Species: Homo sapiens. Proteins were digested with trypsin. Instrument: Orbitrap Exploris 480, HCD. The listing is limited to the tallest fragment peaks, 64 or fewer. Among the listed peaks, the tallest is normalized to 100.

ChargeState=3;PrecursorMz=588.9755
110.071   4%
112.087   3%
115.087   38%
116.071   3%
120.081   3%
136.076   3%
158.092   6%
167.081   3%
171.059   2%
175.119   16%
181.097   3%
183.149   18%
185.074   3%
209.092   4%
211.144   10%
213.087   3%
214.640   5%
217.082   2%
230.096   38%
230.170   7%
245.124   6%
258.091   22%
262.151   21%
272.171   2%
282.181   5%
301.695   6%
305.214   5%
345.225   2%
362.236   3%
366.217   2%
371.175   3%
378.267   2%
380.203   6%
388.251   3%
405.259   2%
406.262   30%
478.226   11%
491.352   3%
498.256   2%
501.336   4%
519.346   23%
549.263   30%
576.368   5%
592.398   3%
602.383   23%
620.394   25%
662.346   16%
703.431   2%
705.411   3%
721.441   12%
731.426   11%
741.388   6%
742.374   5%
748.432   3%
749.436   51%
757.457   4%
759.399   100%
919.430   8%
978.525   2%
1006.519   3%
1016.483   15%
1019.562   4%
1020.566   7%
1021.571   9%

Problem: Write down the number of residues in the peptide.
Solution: 13 residues.

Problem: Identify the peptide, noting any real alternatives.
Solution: (tmtpro)-TLTEPC(cam)PLASESR
Probability correct: 99%
Runners-up: none close

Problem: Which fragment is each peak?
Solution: 112.09: R-NH3 immonium, 158.09: y1-NH3, 175.12: y1, 183.15: int. PL-CO, 211.14: int. PL, 217.08: int. SE, 230.10: int. PC(cam)-CO, 245.12: y2-NH3, 258.09: int. PC(cam), 262.15: y2, 282.18: int. PLA, 305.21: whole tag, 371.18: int. C(cam)PL, 378.27: a1, 380.20: y7^2, 406.26: b1, 478.23: y4, 491.35: a2, 498.26: int. PLASE, 501.34: b2-H2O, 519.35: b2, 549.26: y5, 592.40: a3, 602.38: b3-H2O, 620.39: b3, 662.35: y6, 721.44: a4, 731.43: b4-H2O, 741.39: y7-H2O, 742.37: y7-NH3, 749.44: b4, 759.40: y7, 919.43: y8, 978.53: a6, 1006.52: b6, 1016.48: y9

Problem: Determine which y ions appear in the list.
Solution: y1, y2, y4, y5, y6, y7, y8 and y9.

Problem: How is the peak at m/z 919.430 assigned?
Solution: m/z 919.430 is y8: the last 8 residues (CPLASESR), charge 1+.

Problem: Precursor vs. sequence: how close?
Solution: The m/z calculates to 588.9756, so the error is -0.1 ppm.